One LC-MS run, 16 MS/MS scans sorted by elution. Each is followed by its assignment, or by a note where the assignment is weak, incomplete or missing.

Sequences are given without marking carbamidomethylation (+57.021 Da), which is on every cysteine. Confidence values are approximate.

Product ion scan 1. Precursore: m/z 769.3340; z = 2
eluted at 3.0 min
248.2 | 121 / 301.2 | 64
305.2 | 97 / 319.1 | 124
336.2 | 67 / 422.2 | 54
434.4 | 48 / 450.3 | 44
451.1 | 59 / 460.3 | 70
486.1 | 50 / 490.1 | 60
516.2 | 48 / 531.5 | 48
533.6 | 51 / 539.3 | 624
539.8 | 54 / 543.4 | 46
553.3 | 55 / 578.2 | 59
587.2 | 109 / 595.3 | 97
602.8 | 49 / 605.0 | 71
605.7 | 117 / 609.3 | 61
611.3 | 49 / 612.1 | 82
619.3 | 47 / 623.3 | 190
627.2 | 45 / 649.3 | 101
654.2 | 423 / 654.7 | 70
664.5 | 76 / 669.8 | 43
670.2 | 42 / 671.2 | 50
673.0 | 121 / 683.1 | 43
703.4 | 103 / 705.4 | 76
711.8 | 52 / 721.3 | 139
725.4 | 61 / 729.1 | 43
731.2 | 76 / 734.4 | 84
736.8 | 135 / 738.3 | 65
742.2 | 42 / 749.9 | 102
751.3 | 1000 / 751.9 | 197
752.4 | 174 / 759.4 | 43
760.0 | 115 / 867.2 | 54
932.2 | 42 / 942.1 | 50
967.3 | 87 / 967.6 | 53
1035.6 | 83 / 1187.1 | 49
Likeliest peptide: no confident match
Observed mass: 1536.653 Da

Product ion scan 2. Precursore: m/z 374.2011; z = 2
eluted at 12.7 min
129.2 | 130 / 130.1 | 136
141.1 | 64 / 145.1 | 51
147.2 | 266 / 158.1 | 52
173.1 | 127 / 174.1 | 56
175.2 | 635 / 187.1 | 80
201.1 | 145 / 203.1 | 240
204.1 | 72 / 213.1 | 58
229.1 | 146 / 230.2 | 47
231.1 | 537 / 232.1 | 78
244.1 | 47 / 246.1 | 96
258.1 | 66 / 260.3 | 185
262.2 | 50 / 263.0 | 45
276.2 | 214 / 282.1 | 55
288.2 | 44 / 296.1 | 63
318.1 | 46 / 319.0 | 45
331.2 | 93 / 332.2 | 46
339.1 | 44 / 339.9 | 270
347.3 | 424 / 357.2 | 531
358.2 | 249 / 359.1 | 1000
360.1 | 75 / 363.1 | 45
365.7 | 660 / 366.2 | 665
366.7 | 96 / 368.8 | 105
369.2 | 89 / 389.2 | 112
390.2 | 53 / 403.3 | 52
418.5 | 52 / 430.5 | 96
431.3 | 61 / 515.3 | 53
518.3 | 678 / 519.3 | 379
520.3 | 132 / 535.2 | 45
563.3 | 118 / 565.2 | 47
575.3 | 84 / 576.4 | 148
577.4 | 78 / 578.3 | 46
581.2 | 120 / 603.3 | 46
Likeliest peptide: no confident match
Observed mass: 746.388 Da

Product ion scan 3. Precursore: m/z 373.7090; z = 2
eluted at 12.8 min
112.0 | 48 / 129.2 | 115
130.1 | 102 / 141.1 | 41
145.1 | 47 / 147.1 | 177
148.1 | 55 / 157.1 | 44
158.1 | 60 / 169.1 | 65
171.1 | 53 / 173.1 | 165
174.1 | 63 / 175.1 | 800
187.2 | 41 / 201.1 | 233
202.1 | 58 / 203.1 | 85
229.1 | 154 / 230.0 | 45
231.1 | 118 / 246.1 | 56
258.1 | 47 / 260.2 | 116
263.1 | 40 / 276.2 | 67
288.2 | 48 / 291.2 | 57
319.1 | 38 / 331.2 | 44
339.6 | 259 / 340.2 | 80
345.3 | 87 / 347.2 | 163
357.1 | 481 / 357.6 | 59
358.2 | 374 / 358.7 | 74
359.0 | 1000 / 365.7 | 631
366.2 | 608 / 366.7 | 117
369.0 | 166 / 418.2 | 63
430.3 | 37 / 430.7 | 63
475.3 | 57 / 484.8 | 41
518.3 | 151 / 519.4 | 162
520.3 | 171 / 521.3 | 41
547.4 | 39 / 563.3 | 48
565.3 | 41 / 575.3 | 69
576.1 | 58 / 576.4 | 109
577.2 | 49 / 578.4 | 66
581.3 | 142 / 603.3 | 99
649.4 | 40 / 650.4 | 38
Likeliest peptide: no peptide assigned
Observed mass: 745.403 Da

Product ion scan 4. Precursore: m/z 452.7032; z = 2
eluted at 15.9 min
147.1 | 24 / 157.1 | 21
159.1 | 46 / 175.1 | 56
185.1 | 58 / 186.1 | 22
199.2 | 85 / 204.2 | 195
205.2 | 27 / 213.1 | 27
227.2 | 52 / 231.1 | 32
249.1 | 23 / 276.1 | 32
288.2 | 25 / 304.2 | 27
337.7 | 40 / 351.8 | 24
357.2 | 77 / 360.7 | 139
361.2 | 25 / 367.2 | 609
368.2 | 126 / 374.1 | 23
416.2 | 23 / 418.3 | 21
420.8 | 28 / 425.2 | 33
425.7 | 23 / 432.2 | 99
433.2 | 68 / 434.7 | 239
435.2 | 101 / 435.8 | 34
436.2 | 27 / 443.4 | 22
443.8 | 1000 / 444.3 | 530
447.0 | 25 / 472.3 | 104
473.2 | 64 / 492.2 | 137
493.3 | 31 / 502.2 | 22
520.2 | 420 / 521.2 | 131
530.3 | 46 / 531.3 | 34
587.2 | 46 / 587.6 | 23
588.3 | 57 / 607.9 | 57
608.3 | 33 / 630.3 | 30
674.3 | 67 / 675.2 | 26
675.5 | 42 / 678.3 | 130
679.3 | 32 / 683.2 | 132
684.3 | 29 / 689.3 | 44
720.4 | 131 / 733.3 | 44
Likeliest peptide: ETSGYYGK (95%)
Modified residues: none
Calculated monoisotopic mass: 903.3974 Da
Precursor mass error: -6.1 ppm
Intensity explained: 50%
Protein: Annexin (AB1Y20_001796, A0AB34KEK0)
Position in protein: 141-148
Observed mass: 903.392 Da
Identified fragments: 147.1 (y1); 204.2 (y2); 213.1 (b2-H2O); 231.1 (b2); 357.2 (b4-H2O); 367.2 (y3); 368.2 (y3 isotope); 443.8 (precursor-H2O 2+); 520.2 (b5-H2O); 521.2 (b5-H2O isotope); 530.3 (y4); 587.2 (y5); 674.3 (y6); 675.2 (y6 isotope); 683.2 (b6-H2O); 684.3 (b6-H2O isotope)

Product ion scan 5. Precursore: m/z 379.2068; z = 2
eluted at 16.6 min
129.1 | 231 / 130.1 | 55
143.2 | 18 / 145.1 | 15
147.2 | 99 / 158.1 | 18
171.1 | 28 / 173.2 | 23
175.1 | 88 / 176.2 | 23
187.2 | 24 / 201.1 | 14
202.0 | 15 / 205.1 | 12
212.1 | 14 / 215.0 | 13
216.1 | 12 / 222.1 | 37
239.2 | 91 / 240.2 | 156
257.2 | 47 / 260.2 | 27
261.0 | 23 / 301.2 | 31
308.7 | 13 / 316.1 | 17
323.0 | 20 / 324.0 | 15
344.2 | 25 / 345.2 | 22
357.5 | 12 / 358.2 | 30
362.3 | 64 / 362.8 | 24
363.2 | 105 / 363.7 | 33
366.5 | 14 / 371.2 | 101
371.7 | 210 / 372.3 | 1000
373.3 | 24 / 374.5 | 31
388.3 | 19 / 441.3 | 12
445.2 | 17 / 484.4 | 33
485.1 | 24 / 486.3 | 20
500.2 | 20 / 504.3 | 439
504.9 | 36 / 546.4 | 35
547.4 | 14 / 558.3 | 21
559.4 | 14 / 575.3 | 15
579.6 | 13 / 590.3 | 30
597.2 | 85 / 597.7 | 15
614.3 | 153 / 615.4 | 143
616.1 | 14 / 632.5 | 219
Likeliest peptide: no reliable match
Observed mass: 756.399 Da

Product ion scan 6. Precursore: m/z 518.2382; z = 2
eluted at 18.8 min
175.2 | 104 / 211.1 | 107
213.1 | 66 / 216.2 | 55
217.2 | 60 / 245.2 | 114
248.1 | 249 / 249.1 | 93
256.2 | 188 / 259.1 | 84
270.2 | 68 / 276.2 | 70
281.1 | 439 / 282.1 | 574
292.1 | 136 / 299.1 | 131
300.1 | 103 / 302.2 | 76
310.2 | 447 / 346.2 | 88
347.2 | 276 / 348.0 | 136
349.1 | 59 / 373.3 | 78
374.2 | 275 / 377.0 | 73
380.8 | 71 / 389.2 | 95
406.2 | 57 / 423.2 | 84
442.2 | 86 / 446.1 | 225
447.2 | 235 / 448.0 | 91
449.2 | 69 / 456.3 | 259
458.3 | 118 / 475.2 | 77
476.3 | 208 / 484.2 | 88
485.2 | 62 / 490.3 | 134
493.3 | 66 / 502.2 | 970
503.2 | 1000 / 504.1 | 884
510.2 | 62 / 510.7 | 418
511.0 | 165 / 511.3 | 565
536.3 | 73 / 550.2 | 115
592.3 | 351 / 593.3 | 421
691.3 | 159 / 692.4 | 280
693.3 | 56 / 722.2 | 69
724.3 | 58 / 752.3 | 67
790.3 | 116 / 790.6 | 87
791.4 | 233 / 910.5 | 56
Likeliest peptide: unidentified
Observed mass: 1034.462 Da

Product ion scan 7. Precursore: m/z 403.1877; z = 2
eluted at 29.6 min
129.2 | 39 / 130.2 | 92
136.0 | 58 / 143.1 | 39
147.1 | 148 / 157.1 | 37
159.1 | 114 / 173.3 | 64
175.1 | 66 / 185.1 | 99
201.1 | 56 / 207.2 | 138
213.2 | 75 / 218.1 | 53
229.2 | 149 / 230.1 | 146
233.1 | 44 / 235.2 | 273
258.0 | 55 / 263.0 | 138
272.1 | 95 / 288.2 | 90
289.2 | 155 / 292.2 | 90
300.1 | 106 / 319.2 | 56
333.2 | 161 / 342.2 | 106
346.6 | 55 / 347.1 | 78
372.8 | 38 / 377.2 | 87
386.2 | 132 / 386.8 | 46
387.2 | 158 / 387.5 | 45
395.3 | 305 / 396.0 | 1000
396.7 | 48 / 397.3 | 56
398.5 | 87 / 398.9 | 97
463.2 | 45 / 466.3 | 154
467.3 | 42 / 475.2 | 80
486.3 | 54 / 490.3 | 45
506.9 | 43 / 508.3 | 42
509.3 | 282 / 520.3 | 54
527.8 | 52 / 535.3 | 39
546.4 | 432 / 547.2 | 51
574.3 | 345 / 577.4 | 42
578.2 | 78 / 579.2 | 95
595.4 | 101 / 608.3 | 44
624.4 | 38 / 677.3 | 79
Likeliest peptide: unassigned
Observed mass: 804.361 Da

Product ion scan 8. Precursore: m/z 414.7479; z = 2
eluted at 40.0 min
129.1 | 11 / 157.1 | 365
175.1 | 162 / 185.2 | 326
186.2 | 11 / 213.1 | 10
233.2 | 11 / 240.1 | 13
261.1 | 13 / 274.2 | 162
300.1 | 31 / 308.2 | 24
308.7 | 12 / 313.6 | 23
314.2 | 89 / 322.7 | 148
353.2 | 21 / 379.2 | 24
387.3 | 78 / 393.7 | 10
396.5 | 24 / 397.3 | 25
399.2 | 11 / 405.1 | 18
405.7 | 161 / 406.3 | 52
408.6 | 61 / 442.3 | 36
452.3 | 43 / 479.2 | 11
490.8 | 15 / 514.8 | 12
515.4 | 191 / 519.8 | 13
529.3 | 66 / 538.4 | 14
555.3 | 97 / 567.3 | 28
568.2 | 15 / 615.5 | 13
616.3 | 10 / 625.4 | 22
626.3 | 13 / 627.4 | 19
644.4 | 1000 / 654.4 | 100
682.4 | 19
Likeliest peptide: AIEQIVR (90%)
Modified residues: none
Calculated monoisotopic mass: 827.4865 Da
Precursor mass error: -6.3 ppm
Intensity explained: 81%
Observed mass: 827.481 Da
Identified fragments: 157.1 (a2); 175.1 (y1); 185.2 (b2); 274.2 (y2); 314.2 (b3); 322.7 (y5 2+); 379.2 (y6 2+); 387.3 (y3); 405.7 (precursor-H2O 2+); 442.3 (b4); 515.4 (y4); 555.3 (b5); 644.4 (y5); 654.4 (b6)

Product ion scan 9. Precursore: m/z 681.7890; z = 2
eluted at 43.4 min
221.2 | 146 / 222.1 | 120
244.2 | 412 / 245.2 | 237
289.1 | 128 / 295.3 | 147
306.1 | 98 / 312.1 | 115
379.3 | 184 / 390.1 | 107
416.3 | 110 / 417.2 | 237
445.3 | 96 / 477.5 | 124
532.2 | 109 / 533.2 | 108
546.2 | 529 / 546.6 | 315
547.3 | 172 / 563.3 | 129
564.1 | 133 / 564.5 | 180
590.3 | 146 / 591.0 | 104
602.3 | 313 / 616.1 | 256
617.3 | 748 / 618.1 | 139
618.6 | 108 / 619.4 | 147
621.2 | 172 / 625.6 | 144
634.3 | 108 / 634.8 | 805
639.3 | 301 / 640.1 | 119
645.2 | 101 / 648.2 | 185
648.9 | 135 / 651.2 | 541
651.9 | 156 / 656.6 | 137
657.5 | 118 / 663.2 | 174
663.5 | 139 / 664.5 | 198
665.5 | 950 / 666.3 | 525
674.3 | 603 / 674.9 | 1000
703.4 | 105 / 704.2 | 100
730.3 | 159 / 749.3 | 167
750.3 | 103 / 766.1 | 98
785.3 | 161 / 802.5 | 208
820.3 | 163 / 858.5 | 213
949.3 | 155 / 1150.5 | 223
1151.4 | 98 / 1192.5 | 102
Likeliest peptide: unassigned
Observed mass: 1361.563 Da

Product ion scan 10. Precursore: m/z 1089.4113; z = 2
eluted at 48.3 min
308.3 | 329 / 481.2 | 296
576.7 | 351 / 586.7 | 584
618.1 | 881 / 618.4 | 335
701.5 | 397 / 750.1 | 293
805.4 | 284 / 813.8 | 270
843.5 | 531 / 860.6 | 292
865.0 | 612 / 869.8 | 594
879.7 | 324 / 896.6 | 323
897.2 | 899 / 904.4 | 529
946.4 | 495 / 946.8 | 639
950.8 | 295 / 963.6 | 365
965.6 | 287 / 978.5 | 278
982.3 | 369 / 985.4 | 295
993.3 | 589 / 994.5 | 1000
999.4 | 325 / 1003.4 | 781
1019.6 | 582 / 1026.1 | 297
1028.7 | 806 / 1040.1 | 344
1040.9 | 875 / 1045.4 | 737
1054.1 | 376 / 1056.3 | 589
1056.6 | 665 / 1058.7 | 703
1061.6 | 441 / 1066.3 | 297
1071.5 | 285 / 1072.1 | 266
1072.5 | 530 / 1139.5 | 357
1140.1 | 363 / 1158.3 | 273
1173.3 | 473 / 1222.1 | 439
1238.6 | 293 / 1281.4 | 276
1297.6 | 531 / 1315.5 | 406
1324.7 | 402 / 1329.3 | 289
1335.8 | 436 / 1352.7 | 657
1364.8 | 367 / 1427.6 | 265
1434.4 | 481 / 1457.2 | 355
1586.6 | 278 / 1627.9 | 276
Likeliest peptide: unidentified
Observed mass: 2176.808 Da

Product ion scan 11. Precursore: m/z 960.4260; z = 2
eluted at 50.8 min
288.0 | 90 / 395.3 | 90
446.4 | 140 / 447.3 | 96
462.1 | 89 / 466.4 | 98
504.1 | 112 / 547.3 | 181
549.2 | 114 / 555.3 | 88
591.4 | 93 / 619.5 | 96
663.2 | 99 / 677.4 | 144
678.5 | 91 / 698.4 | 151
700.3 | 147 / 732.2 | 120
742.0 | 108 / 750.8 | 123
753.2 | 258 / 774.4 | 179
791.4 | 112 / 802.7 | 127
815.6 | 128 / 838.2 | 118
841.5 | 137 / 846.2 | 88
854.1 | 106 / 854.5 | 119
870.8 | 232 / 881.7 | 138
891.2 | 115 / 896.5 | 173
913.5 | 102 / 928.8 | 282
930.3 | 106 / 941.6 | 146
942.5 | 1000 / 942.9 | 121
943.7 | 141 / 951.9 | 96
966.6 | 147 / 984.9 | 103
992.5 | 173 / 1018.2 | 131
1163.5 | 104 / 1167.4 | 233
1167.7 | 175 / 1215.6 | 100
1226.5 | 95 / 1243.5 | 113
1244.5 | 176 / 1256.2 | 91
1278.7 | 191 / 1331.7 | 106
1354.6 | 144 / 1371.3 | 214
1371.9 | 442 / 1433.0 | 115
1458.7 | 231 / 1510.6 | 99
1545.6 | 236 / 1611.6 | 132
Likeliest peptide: none found
Observed mass: 1918.837 Da

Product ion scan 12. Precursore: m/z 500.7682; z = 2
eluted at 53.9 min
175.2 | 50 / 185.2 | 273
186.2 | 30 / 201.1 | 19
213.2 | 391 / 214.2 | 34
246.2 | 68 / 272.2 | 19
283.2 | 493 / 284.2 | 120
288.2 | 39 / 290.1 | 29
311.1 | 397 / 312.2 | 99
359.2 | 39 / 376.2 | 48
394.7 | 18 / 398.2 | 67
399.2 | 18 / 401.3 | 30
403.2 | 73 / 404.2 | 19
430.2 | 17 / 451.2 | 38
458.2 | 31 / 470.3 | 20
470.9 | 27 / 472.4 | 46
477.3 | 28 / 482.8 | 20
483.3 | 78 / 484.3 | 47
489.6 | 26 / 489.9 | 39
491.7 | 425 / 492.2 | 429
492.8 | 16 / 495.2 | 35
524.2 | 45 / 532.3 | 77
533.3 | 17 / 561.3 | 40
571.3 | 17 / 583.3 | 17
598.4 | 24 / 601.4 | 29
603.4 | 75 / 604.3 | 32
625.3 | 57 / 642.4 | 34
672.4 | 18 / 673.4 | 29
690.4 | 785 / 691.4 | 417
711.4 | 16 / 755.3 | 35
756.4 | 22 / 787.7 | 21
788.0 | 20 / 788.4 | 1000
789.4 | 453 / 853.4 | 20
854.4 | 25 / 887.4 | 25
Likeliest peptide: no confident match
Observed mass: 999.522 Da

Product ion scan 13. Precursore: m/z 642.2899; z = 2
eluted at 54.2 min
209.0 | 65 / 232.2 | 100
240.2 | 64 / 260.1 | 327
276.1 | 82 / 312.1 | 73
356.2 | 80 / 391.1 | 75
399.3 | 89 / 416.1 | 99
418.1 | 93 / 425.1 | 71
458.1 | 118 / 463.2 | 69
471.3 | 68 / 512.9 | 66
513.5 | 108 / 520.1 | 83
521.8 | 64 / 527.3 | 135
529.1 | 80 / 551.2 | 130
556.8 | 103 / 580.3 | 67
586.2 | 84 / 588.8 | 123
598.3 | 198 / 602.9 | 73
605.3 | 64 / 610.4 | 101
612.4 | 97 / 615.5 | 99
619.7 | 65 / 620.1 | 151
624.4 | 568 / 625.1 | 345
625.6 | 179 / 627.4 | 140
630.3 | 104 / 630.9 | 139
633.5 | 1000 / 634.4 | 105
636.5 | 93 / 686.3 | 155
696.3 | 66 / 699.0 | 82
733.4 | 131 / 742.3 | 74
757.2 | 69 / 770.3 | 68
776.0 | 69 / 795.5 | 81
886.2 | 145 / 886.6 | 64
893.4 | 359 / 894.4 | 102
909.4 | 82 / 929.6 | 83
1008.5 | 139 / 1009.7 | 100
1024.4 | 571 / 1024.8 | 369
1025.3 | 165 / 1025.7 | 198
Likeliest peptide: MQMCSSALVEK (70%)
Observed mass: 1282.565 Da
Identified fragments: 232.2 (a2); 260.1 (b2); 276.1 (y2); 391.1 (b3); 471.3 (y4-NH3); 512.9 (y9 2+); 551.2 (b4); 633.5 (precursor-H2O 2+); 733.4 (y7); 893.4 (y8); 894.4 (y8 isotope); 909.4 (b8); 1008.5 (b9); 1009.7 (b9 isotope); 1024.4 (y9)

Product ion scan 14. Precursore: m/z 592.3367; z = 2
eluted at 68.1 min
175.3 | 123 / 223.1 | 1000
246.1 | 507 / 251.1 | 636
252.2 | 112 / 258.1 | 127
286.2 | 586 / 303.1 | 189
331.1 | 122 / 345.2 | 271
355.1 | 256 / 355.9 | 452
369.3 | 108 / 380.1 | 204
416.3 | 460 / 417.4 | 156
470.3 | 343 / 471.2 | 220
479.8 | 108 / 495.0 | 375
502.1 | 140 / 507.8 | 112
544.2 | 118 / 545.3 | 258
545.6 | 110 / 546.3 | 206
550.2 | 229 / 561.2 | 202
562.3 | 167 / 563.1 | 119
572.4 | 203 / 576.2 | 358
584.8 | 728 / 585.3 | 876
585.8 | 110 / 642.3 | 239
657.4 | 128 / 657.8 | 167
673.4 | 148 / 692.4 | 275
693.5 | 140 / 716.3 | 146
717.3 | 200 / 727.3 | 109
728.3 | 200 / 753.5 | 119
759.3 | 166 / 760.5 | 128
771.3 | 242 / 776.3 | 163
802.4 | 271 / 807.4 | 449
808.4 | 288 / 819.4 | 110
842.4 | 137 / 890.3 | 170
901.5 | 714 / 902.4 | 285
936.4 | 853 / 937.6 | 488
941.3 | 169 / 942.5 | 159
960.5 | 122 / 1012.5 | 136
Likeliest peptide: unassigned
Observed mass: 1182.659 Da

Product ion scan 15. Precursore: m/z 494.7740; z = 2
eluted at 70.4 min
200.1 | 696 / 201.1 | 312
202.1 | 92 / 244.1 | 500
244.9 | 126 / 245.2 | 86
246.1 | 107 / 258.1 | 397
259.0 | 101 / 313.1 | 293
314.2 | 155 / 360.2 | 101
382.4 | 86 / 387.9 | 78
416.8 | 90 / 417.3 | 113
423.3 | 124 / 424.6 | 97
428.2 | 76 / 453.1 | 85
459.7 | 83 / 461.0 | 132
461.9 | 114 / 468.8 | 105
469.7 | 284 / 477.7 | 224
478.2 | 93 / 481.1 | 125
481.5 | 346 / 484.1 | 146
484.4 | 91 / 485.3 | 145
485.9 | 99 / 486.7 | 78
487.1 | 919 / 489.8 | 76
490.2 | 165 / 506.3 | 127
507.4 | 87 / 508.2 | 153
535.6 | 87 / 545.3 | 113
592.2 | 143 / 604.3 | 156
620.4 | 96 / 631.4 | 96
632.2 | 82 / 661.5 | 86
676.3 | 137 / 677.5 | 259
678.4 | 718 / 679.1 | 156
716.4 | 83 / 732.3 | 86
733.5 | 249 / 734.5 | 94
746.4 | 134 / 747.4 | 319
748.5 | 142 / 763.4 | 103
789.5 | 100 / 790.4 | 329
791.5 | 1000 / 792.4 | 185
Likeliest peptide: AQIGIFDPK (20%); or RRAPDFAR (20%)
The evidence is split between these peptides.
Observed mass: 987.533 Da
Identified fragments under the best match: 200.1 (b2); 244.1 (y2); 313.1 (b3); 485.9 (precursor-H2O 2+); 506.3 (y4); 676.3 (y6); 789.5 (y7)

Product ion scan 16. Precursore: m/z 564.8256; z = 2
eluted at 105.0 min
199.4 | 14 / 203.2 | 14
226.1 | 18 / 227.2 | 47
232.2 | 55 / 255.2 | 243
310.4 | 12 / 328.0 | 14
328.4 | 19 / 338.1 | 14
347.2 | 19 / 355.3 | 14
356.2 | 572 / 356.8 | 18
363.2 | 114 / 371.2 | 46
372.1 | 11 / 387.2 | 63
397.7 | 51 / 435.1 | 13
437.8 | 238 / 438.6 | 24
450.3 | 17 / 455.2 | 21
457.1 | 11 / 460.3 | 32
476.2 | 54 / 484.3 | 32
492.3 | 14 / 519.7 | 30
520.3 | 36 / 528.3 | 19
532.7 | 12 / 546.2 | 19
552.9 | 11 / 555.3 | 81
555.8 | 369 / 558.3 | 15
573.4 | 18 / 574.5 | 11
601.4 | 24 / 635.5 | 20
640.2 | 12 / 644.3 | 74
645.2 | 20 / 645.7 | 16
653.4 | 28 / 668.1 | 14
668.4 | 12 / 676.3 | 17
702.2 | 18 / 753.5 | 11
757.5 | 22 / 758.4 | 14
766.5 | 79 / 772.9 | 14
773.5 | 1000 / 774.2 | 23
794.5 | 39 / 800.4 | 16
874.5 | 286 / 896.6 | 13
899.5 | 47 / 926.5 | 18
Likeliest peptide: not identified
Observed mass: 1127.637 Da

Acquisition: Species: Prymnesium parvum. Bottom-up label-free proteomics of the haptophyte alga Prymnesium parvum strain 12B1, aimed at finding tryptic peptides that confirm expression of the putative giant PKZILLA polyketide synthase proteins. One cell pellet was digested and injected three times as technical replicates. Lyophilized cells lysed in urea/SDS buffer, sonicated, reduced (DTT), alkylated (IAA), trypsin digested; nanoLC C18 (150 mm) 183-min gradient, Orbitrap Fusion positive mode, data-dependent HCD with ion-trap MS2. Conditions of this sample: strain: 12B1; material: lyophilized cell pellet; extract: tryptic peptides (urea/SDS lysate). The protease here was trypsin. Spectra were acquired by CID fragmentation; the instrument was Orbitrap Fusion. MS2 resolution: low (0.5 m/z tolerance).